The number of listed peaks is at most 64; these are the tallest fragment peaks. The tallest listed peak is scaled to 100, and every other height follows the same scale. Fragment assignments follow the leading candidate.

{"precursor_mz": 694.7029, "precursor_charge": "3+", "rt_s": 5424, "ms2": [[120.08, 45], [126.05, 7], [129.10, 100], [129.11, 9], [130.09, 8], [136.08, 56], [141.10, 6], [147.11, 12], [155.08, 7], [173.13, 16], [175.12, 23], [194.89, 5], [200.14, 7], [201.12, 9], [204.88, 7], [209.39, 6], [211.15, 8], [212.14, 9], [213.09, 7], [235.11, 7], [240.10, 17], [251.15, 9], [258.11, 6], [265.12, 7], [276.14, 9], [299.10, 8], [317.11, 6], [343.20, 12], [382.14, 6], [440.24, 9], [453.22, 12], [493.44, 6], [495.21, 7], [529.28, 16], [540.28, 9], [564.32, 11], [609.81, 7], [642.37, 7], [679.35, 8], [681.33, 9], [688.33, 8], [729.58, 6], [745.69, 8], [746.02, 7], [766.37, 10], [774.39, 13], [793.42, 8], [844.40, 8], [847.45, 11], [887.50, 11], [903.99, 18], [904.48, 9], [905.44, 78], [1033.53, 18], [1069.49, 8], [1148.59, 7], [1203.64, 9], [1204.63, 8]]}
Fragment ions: 120.08 -> imm(F); 129.11 -> imm(R); 136.08 -> imm(Y); 175.12 -> y1; 212.14 -> b2-CH4SO; 276.14 -> b2; 453.22 -> y7^2+; 564.32 -> y4; 679.35 -> y5; 847.45 -> y14^2+; 903.99 -> y15^2+; 905.44 -> y7; 1033.53 -> y8; 1203.64 -> y10
Best match: M[Oxidation]KLDYVLGLKPEDFLER, probability 99%
Mods: oxidation on M1 | Bond coverage: 8 of 16 | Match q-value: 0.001

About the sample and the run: The digest was prepared with trypsin. The measurements were made on Q Exactive HF.